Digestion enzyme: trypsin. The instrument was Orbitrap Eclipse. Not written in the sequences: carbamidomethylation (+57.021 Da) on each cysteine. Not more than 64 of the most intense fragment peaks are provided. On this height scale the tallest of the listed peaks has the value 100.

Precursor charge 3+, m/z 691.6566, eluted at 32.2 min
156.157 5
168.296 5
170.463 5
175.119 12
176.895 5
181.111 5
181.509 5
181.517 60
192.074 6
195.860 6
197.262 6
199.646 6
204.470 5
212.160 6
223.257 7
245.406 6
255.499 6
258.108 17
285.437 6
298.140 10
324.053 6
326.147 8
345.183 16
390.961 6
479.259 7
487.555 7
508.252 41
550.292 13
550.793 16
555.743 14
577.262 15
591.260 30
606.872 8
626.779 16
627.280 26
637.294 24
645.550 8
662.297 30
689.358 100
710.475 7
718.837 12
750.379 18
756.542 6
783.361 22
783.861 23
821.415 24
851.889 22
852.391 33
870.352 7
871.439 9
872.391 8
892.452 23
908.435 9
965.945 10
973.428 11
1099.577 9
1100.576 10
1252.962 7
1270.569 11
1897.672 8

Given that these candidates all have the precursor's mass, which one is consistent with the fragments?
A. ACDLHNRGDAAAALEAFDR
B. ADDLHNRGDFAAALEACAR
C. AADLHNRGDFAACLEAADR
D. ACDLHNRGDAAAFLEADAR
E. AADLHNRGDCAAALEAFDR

E, AADLHNRGDCAAALEAFDR.

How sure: high, 99%
Annotation: y1 +R (175.119), y5 (637.294), y6 +L (750.379), y7 +A (821.415), y8 +A (892.452), y15 2+ (851.889), y16 2+ +L (908.435), y17 2+ +D (965.945), b3 +AAD (258.108), b5 +LH (508.252), b10 2+ (555.743), b11 2+ +A (591.260), b12 2+ +A (626.779), b13 2+ +A (662.297), b14 2+ +L (718.837), b15 2+ +E (783.361), b15 2+ isotope (783.861), y15 2+ isotope (852.391)